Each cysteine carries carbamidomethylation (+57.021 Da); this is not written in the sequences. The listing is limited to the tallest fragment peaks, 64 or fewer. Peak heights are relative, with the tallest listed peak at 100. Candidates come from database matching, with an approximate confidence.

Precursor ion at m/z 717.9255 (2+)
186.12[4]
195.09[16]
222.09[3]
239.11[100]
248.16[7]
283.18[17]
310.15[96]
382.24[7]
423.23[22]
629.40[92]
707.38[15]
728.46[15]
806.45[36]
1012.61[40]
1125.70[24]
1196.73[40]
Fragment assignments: 248.16 -> y2 +TK; 629.40 -> y6; 728.46 -> y7 +V; 1012.61 -> y10 +GQV; 1125.70 -> y11 +I; 1196.73 -> y12 +A; 239.11 -> b2 +TH; 310.15 -> b3 +A; 423.23 -> b4 +I; 707.38 -> b7 +GQV; 806.45 -> b8 +V; 186.12 -> internal GK; 283.18 -> internal PGK; 382.24 -> internal VPGK
Candidates, best first: {"THAIGQVVPGKVTK": "fairly high"}
PTMs: none
Formula: C64H111N19O18
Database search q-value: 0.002
Stretches of unproven order: T1-H2, G5-V7, P9-V12, T13-K14

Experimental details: The protease used was trypsin. Spectra were acquired on Q Exactive.